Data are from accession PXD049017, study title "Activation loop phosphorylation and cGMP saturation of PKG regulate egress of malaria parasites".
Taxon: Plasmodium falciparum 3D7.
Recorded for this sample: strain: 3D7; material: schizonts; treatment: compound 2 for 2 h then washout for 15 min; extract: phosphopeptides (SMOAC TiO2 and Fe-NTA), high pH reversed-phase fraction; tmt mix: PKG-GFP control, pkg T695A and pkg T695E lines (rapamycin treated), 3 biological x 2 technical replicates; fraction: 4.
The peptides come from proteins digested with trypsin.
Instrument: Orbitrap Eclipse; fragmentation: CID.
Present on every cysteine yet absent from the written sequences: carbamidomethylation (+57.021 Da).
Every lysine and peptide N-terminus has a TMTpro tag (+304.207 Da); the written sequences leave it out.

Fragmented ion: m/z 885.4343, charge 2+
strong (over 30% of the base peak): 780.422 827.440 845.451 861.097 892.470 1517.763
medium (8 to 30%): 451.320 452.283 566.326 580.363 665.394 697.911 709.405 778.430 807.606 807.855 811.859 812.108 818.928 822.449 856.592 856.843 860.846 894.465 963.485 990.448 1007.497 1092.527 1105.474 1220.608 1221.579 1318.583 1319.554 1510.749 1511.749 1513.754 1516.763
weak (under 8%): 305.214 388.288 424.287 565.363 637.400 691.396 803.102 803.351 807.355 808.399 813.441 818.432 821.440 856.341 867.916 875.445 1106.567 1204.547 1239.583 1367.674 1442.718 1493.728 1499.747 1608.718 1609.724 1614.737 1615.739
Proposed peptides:
1) FNVDNS(+79.97)EEK (confidence 0.99)
Modifications: phosphorylation on S6; Error: +0.6 ppm; Bonds covered: 8 of 8; Protein: Transcription initiation factor IIF subunit alpha (PF3D7_1447200, Q8IL00); Stretches of unproven order: none
Ion assignments:
m/z 451.320: y1
m/z 580.363: y2
m/z 709.405: y3
m/z 990.448: y5
m/z 1105.474: y6
m/z 1204.547: y7
m/z 1318.583: y8
m/z 452.283: b1
m/z 566.326: b2
m/z 665.394: b3
m/z 780.422: b4
m/z 894.465: b5
m/z 1319.554: b8
m/z 691.396: y3-H2O
m/z 778.430: y4-H3PO4
m/z 892.470: y5-H3PO4
m/z 1007.497: y6-H3PO4
m/z 1106.567: y7-H3PO4
m/z 1220.608: y8-H3PO4
m/z 963.485: b6-H3PO4
m/z 1092.527: b7-H3PO4
m/z 1221.579: b8-H3PO4
m/z 424.287: a1
m/z 637.400: a3
m/z 305.214: cleaved tag